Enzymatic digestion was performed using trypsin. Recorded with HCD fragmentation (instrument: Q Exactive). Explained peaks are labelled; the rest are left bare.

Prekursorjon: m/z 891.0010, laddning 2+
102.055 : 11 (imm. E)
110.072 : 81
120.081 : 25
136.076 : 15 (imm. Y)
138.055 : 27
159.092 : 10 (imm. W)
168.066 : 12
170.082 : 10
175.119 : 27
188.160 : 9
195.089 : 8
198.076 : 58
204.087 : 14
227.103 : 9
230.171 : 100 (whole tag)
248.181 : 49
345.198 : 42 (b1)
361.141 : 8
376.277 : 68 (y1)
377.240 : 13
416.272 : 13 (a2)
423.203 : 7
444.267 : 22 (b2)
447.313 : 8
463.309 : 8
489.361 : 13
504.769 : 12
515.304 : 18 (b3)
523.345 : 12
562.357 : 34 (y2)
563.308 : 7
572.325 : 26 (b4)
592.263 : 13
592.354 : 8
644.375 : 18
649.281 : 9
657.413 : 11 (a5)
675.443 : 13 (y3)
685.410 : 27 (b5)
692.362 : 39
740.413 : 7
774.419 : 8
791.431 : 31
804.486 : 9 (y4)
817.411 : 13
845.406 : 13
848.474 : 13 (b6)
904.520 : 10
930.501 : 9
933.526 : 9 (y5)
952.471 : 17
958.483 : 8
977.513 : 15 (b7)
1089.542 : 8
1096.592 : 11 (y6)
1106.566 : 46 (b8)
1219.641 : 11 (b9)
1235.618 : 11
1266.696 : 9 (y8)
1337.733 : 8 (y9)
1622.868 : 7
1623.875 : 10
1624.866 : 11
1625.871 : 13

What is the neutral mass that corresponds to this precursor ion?
Mass (neutral) 1779.987 Da, computed as (m/z − 1.00728) × 2.

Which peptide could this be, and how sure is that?
(+229.16)-DVAGLYEEIWK(+229.16), very strong, 99%

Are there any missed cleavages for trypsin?
Missed cleavages: none.